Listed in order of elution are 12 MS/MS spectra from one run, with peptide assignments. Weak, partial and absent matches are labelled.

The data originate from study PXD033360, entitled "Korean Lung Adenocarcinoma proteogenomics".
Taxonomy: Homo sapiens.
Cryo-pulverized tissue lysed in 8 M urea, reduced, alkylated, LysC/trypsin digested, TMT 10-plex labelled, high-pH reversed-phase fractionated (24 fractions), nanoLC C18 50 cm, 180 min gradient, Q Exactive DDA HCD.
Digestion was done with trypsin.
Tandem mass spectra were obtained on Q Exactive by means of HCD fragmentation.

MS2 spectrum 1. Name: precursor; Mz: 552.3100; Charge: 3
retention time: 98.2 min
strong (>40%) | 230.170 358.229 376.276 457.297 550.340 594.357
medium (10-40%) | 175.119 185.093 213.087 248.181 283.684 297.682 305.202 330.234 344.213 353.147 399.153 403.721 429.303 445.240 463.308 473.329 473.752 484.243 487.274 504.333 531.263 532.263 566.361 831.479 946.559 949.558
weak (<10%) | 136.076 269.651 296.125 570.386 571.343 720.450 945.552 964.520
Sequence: (+229.16)-QVHPDT(+27.99)GISSK(+229.16) - fairly confident
Peak assignments:
  185.093 internal PD-CO
  213.087 internal PD
  230.170 cleaved tag
  297.682 b3^2
  330.234 a1
  358.229 b1
  376.276 y1
  399.153 internal PDT(+27.99)G
  403.721 b5^2
  429.303 a2
  457.297 b2
  463.308 y2
  473.752 y7-H2O^2
  550.340 y3
  566.361 a3
  594.357 b3
  720.450 y5
  831.479 y6-H2O
  964.520 y7

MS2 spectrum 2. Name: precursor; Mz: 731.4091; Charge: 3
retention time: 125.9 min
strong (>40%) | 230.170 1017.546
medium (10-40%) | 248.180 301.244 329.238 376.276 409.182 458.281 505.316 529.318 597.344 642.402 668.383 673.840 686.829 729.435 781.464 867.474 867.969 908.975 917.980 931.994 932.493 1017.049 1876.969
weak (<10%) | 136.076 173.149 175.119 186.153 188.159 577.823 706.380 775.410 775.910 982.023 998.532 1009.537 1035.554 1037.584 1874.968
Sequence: (+229.16)-VEALSPGDRQQIYEK(+229.16) via the M+1 peak - confident
Peak assignments:
  136.076 Y immonium
  230.170 cleaved tag
  301.244 a1
  329.238 b1
  376.276 y1
  458.281 b2
  505.316 y2
  529.318 b3
  577.823 b9^2
  597.344 y7^2
  642.402 b4
  668.383 y3
  729.435 b5
  775.410 y11^2
  775.910 y11^2 isotope
  781.464 y4
  867.474 y13^2
  867.969 y13^2 isotope
  931.994 y14^2
  932.493 y14^2 isotope
  998.532 b8
  1037.584 y6

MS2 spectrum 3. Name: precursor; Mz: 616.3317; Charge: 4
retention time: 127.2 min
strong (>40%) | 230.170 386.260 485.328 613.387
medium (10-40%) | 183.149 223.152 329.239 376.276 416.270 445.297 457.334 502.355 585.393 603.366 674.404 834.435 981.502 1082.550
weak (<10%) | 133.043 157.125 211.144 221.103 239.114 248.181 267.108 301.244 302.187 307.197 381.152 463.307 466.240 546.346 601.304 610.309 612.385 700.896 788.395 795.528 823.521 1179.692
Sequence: (+229.16)-VGVQPILNEHTFC(+57.02)AGM(+15.99)SK(+229.16) - fairly confident
Peak assignments:
  133.043 C(cam) immonium
  183.149 internal PI-CO
  211.144 internal PI
  221.103 internal HT-H2O
  223.152 y2-H2O^2
  230.170 cleaved tag
  239.114 internal HT
  267.108 internal EH
  301.244 a1
  329.239 b1
  376.276 y1
  381.152 internal NEH
  386.260 b2
  445.297 y2-H2O
  457.334 a3
  463.307 y2
  485.328 b3
  546.346 y3-CH4SO
  585.393 a4
  603.366 y4-CH4SO
  613.387 b4
  674.404 y5-CH4SO
  700.896 b11-NH3^2
  795.528 a6
  823.521 b6
  834.435 y6-CH4SO
  981.502 y7-CH4SO
  1082.550 y8-CH4SO
  1179.692 b9

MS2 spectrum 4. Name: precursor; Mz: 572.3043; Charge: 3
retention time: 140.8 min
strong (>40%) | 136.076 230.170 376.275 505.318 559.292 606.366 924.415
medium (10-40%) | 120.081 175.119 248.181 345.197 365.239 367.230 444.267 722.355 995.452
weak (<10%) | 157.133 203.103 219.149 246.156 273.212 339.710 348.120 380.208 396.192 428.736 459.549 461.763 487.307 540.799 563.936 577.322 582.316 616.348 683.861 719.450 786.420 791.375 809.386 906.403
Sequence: (+229.16)-DVDYSDALTEK(+229.16) via the M+1 peak - confident
Peak assignments:
  136.076 Y immonium
  230.170 cleaved tag
  345.197 b1
  376.275 y1
  444.267 b2
  487.307 y2-H2O
  505.318 y2
  559.292 b3
  606.366 y3
  719.450 y4
  722.355 b4
  791.375 b5-H2O
  809.386 b5
  906.403 b6-H2O
  924.415 b6
  995.452 b7

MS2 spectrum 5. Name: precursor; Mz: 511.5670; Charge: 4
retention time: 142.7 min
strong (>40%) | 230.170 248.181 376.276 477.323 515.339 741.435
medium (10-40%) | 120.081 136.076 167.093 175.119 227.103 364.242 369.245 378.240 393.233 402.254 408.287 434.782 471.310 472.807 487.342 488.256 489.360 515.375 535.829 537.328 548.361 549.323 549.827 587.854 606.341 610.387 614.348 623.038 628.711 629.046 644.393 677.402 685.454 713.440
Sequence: (+229.16)-RIQQLTEEIGRLK(+229.16) via the M+1 peak - confident
Peak assignments:
  230.170 cleaved tag
  376.276 y1
  378.240 b4^2
  408.287 y5^2
  434.782 b5^2
  472.807 y6^2
  489.360 y2
  537.328 y7^2
  549.827 b7^2
  587.854 y8^2
  610.387 b3-NH3
  614.348 b8^2
  644.393 y9^2
  685.454 y4-NH3

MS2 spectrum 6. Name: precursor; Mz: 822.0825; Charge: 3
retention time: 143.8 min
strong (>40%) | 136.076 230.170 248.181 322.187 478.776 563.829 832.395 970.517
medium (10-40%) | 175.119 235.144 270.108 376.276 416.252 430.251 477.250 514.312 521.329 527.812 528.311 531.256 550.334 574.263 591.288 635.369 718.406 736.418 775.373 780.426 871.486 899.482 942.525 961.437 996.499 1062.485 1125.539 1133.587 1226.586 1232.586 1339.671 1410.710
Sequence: K(+229.16)YNTYAYVGLTEGPSPGDFR - confident
Peak assignments:
  136.076 Y immonium
  175.119 y1
  230.170 cleaved tag
  270.108 internal PGD
  322.187 y2
  477.250 b6-NH3^2
  521.329 b2
  574.263 y5-NH3
  591.288 y5
  635.369 b3
  718.406 b4-H2O
  736.418 b4
  775.373 y7
  832.395 y8
  871.486 a5
  899.482 b5
  942.525 a6
  961.437 y9
  970.517 b6
  1062.485 y10
  1133.587 b7
  1232.586 y12

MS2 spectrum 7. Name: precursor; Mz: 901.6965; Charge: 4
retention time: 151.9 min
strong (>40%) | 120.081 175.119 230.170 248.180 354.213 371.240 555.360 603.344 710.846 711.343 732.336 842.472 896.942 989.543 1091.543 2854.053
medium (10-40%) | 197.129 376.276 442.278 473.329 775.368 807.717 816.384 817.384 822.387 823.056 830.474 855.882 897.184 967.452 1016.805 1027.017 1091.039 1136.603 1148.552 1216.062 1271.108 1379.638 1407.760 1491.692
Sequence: (+229.16)-YRAPQGC(+57.02)SGVDEC(+57.02)ARQEGLTFFGTELAPVR via the M+3 peak - fairly confident
Peak assignments:
  120.081 F immonium
  175.119 y1
  197.129 internal PV
  230.170 cleaved tag
  354.213 y3-NH3
  371.240 y3
  442.278 y4
  555.360 y5
  603.344 b3-NH3
  710.846 b11^2
  711.343 b11^2 isotope
  775.368 b12^2
  822.387 b20^3
  842.472 y8
  989.543 y9
  1091.039 y19^2
  1091.543 y19^2 isotope
  1136.603 y10
  1148.552 y20^2
  1407.760 y13

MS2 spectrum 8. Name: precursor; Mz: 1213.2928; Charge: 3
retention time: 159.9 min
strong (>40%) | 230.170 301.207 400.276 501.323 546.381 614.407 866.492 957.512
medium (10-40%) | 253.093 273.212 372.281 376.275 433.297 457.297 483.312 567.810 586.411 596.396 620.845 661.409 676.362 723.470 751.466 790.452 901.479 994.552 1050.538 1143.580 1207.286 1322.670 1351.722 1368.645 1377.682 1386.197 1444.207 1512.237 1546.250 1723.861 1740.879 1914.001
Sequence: (+229.16)-AVTLHDQGTAQWADLSSQFYLREEDIGK(+229.16) via the M+1 peak - confident
Peak assignments:
  230.170 cleaved tag
  253.093 internal HD
  273.212 a1
  301.207 b1
  372.281 a2
  376.275 y1
  400.276 b2
  433.297 y2
  483.312 b3-H2O
  501.323 b3
  546.381 y3
  567.810 b9-H2O^2
  586.411 a4
  596.396 b4-H2O
  614.407 b4
  661.409 y4
  676.362 b11^2
  723.470 a5
  751.466 b5
  790.452 y5
  866.492 b6
  901.479 y6-H2O
  957.512 y14^2
  994.552 b7
  1050.538 y16^2
  1143.580 b19^2
  1207.286 prec-NH3^3
  1351.722 b11
  1377.682 y22-NH3^2
  1386.197 y22^2
  1512.237 y24^2
  1546.250 b25^2
  1723.861 b14
  1914.001 y14

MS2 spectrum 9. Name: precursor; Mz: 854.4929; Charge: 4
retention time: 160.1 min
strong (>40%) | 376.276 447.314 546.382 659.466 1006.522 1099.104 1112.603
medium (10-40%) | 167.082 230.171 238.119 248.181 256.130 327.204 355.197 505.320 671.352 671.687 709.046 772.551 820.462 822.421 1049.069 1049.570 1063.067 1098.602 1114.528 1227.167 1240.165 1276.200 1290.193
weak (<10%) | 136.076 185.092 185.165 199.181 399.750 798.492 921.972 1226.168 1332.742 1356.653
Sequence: (+229.16)-RAFSEADM(+15.99)ERPLQELGLVPSAVLIVAK(+229.16) via the M+1 peak - leaning or (+229.16)-RAFSEADMERPLQELGLVP(+15.99)SAVLIVAK(+229.16) via the M+1 peak - doubtful or (+229.16)-RAFSEADMERP(+15.99)LQELGLVPSAVLIVAK(+229.16) via the M+1 peak - doubtful
The doubt is over which residue is modified.
Peak assignments (first sequence):
  230.171 cleaved tag
  238.119 internal PSA-H2O
  256.130 internal PSA
  355.197 internal VPSA
  376.276 y1
  447.314 y2
  546.382 y3
  659.466 y4
  772.551 y5
  1006.522 b7

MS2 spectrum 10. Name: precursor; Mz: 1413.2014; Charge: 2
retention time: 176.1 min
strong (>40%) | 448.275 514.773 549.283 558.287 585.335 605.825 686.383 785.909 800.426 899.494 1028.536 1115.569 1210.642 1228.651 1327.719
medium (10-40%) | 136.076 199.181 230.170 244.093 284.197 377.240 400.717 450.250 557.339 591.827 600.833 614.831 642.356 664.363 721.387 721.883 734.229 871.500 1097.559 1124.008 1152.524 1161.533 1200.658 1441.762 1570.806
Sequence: (+229.16)-FAHTNVESLVNEYDDNGEGIILF - confident
Peak assignments:
  136.076 Y immonium
  230.170 cleaved tag
  244.093 internal NE
  284.197 internal GII
  377.240 b1
  448.275 b2
  557.339 a3
  585.335 b3
  686.383 b4
  721.387 b11^2
  721.883 b11^2 isotope
  785.909 b12^2
  800.426 b5
  871.500 a6
  899.494 b6
  1028.536 b7
  1097.559 b8-H2O
  1115.569 b8
  1124.008 b18-NH3^2
  1152.524 b19-NH3^2
  1200.658 a9
  1210.642 b9-H2O
  1228.651 b9
  1327.719 b10
  1441.762 b11
  1570.806 b12

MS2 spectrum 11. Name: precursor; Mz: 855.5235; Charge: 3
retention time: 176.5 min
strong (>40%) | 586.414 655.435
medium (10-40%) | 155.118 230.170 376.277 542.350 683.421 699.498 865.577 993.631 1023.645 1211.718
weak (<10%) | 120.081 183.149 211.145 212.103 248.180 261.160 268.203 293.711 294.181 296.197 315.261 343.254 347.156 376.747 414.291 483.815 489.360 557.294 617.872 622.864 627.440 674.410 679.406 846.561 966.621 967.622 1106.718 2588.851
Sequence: (+229.16)-IAQLPLTGSM(+15.99)SIIFFLPLK(+229.16) via the M+1 peak - fairly confident
Peak assignments:
  120.081 F immonium
  183.149 internal LP-CO
  211.145 internal LP
  230.170 cleaved tag
  261.160 internal IF
  293.711 y3^2
  315.261 a1
  343.254 b1
  376.277 y1
  414.291 b2
  489.360 y2
  542.350 b3
  586.414 y3
  627.440 a4
  655.435 b4
  699.498 y4
  846.561 y5
  865.577 b6
  966.621 b7
  967.622 b7 isotope
  993.631 y6
  1023.645 b8
  1106.718 y7

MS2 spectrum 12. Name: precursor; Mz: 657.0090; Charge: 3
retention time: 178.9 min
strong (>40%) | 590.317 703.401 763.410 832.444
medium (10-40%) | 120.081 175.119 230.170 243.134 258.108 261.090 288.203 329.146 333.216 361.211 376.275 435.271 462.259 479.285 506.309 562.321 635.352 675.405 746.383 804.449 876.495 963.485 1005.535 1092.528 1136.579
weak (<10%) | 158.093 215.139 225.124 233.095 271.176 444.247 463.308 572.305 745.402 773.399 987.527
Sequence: (+229.16)-MTQLEMEIQEAFLR via the M+1 peak - confident
Peak assignments:
  120.081 F immonium
  158.093 y1-NH3
  175.119 y1
  215.139 internal LE-CO
  225.124 internal LE-H2O
  230.170 cleaved tag
  233.095 internal EM-CO
  243.134 internal LE
  258.108 internal QE
  261.090 internal EM
  271.176 y2-NH3
  288.203 y2
  329.146 internal QEA
  333.216 a1
  361.211 b1
  435.271 y3
  444.247 b2-H2O
  462.259 b2
  506.309 y4
  562.321 a3
  572.305 b3-H2O
  590.317 b3
  635.352 y5
  675.405 a4
  703.401 b4
  745.402 y6-H2O
  746.383 y6-NH3
  763.410 y6
  804.449 a5
  832.444 b5
  876.495 y7
  963.485 b6
  987.527 y8-H2O
  1005.535 y8
  1092.528 b7
  1136.579 y9